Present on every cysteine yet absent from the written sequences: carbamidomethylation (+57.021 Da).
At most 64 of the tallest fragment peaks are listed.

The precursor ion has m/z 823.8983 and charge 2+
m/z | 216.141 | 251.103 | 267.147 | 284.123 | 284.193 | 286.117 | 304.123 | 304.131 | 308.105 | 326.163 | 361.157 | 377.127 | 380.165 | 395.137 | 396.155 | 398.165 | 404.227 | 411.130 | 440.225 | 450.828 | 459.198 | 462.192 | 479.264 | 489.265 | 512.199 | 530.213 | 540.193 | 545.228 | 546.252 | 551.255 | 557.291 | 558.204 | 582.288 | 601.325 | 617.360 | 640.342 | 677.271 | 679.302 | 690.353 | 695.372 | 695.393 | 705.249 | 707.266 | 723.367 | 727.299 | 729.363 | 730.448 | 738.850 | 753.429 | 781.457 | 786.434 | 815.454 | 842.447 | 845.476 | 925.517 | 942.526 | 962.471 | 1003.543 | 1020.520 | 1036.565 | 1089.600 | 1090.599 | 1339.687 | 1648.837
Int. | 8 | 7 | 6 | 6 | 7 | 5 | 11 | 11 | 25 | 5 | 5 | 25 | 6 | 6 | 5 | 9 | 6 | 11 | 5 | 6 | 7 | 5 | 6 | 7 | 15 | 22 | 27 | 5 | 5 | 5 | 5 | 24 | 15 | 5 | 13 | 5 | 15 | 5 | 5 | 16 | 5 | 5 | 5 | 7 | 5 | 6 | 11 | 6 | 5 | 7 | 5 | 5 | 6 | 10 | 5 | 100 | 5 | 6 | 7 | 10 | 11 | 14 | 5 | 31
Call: FCSYFPDINAAITK
Probability correct: 99%
Elemental formula: C76H111N17O22S; Mass error: +0.6 ppm; Share of listed intensity explained: 46%; Backbone bonds with an ion: 7 of 13; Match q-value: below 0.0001; Order taken from the database: F1-C2, N9-K14
Annotation: y(6) 617.360, y(7) 730.448, y(8) 845.476, y(9) 942.526, y(10) 1089.600, y(12) 1339.687, b(2) 308.105, b(3) 395.137, b(4) 558.204, y(9)-NH3 925.517, b(3)-H2O 377.127, b(4)-H2O 540.193, int. CSY 411.130, int. PDINAA 582.288, y(10) isotope 1090.599

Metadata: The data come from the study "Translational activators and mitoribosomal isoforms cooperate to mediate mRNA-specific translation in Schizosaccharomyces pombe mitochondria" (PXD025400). Taxonomy: Schizosaccharomyces pombe 927. Sample conditions: material: mitochondria; extract: anti-cMyc immunoprecipitate. For digestion, trypsin was used. Analysis was carried out on timsTOF Pro.